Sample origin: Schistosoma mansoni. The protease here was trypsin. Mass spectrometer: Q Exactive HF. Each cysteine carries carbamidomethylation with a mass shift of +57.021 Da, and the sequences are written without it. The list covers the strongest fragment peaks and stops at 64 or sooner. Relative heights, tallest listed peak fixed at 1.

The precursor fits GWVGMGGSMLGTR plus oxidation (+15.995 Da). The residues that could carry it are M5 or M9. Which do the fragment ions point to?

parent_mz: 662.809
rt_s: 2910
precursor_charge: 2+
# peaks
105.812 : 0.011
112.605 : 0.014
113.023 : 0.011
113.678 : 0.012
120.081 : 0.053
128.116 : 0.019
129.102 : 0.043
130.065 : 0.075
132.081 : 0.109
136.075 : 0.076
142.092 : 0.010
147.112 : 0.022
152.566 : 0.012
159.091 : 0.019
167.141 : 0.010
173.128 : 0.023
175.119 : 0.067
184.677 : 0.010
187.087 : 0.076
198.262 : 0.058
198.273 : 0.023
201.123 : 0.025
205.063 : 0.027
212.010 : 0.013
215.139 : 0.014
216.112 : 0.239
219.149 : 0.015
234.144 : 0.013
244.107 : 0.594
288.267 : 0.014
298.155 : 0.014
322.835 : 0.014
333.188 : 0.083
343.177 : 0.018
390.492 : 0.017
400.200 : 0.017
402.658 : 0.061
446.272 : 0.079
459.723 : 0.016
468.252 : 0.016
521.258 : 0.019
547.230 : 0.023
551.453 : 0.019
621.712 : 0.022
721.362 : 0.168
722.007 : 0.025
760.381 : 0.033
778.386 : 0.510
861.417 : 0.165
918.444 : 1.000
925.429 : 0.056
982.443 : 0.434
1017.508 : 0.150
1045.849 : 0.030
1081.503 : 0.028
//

GWVGM(+15.99)GGSMLGTR, with M5 as the site. The assignment to M5 agrees with b5 at 547.230, y7 at 721.362 and y8 at 778.386, while the assignment to M9 does not.

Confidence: 99%
Assigned peaks: imm. W at 159.091, y1 at 175.119, int GM(+15.99) at 205.063, a2 at 216.112, b2 at 244.107, y3 at 333.188, b3 at 343.177, b4 at 400.200, y4 at 446.272, b5 at 547.230, y7 at 721.362, y8-H2O at 760.381, y8 at 778.386, y9-CH4SO at 861.417, y10-CH4SO at 918.444, y9 at 925.429, y10 at 982.443, y11-CH4SO at 1017.508, y11 at 1081.503